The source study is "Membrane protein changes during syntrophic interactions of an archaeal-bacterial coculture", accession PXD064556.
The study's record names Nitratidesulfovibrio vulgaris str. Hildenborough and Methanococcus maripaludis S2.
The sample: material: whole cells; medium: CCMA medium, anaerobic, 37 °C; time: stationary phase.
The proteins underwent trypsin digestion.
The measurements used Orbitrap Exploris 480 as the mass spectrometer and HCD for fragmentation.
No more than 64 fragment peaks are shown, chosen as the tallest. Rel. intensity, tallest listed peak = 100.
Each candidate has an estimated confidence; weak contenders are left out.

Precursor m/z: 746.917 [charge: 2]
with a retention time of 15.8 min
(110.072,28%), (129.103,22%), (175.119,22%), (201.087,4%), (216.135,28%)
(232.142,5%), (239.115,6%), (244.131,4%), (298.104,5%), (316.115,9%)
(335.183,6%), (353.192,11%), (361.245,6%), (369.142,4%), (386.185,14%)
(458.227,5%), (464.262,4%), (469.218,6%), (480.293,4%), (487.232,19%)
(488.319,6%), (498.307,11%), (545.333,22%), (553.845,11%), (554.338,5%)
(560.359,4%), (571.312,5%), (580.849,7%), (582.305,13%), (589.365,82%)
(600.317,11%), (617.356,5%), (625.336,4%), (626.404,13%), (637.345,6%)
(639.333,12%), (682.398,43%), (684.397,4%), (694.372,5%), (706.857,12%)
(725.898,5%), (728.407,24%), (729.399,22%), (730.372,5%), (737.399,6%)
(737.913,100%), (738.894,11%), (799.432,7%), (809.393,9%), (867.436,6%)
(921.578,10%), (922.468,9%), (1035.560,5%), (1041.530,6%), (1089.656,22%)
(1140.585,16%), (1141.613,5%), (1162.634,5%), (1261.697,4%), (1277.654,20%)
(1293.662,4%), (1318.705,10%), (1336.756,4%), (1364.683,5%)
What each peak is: y1 = 175.119 | y2 = 232.142 | y6 = 626.404 | y11 2+ = 553.845 | y12 2+ = 589.365 | y14 2+ = 682.398 | b3 = 316.115 | b9 = 867.436 | b12 = 1162.634 | b13 = 1261.697 | y11-NH3 = 1089.656 | y11-NH3 2+ = 545.333 | y12-NH3 2+ = 580.849 | b3-H2O = 298.104 | b4-H2O = 369.142 | precursor-H2O 2+ = 737.913 | int. EA = 201.087
Possible identities:
1. EGEAPAGVRPVVVGR	firm, 99%
PTMs: none; Monoisotopic mass: 1491.8158 Da; Share of listed intensity explained: 45%; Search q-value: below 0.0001; Species: Nitratidesulfovibrio vulgaris